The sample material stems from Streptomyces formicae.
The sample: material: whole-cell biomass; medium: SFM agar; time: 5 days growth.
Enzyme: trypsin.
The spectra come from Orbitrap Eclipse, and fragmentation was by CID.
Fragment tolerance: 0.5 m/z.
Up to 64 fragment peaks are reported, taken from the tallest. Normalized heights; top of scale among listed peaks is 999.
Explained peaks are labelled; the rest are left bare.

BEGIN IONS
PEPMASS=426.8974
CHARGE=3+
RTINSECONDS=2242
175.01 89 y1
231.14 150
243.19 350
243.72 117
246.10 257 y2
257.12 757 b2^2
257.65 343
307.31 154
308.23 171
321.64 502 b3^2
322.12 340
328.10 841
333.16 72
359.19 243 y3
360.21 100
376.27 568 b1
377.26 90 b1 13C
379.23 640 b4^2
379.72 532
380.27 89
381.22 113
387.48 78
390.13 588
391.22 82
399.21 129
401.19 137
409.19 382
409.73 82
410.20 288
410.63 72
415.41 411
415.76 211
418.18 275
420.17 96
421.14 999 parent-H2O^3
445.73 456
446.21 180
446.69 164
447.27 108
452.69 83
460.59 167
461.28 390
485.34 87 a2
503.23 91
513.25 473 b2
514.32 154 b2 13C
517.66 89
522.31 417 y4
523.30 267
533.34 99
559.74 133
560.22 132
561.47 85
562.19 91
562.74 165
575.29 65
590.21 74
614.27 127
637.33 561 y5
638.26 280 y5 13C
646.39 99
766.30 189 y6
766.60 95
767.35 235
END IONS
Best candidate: (tmtpro)-AHEDYIAR
Certainty: secure, 99%
Alternative assignments: none
Modified residues: a TMTpro tag on the N-terminus; Elemental formula: C50[13C]7H88N14[15N]2O17; Backbone bonds with an ion: 7 of 7; Taxon: Streptomyces formicae; Observed mass: 1277.670 Da; Stretches of unproven order: none